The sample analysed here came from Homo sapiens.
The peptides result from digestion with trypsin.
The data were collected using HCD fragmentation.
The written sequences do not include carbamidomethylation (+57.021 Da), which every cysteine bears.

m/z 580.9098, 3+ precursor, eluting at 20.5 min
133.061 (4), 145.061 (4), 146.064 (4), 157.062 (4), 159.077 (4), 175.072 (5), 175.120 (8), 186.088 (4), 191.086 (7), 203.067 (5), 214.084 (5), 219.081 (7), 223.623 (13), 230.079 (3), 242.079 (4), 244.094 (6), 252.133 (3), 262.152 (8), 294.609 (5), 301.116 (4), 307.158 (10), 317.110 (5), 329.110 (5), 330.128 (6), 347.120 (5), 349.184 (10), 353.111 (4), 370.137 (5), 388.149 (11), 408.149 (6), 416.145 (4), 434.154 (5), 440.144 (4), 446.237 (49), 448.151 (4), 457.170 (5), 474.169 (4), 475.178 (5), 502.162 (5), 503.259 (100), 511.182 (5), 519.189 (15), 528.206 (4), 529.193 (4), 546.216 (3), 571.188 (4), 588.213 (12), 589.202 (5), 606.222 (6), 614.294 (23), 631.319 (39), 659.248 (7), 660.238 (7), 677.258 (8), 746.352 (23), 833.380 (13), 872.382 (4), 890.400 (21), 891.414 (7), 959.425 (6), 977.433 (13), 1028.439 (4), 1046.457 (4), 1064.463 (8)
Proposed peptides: {"MSDNASASSGSDQGPSSR": "almost certain"}
Formula: C64H105N23O32S
Theoretical neutral mass: 1739.7017 Da
Explained intensity: 82%
Cleavages seen: 15 of 17
Organism: Homo sapiens
Neutral mass: 1739.708 Da
Residues whose order the peaks leave open: M1-S2, D3-N4
Annotation:
* 503.259 = y5
* 446.237 = y4
* 631.319 = y6
* 746.352 = y7
* 614.294 = y6-NH3
* 890.400 = y9
* 519.189 = b5
* 223.623 = y4++
* 977.433 = y10
* 833.380 = y8
* 588.213 = b6-H2O
* 388.149 = internal SDNA
* 349.184 = y3
* 307.158 = y6-H2O++
* 262.152 = y2
* 1064.463 = y11
* 175.120 = y1
* 677.258 = b7
* 219.081 = b2
* 660.238 = b7-NH3
* 191.086 = a2
* 659.248 = b7-H2O
* 606.222 = b6
* 244.094 = internal DQ
* 959.425 = y10-H2O
* 203.067 = internal SD
* 502.162 = b5-NH3
* 347.120 = internal SGSD
* 317.110 = internal SDN
* 175.072 = internal SS
* 186.088 = internal NA
* 159.077 = internal AS
* 1046.457 = y11-H2O
* 872.382 = y9-H2O
* 145.061 = internal SG
* 157.062 = internal SS-H2O
* 301.116 = internal DNA
* 448.151 = b4
* 230.079 = internal DN
* 252.133 = y5++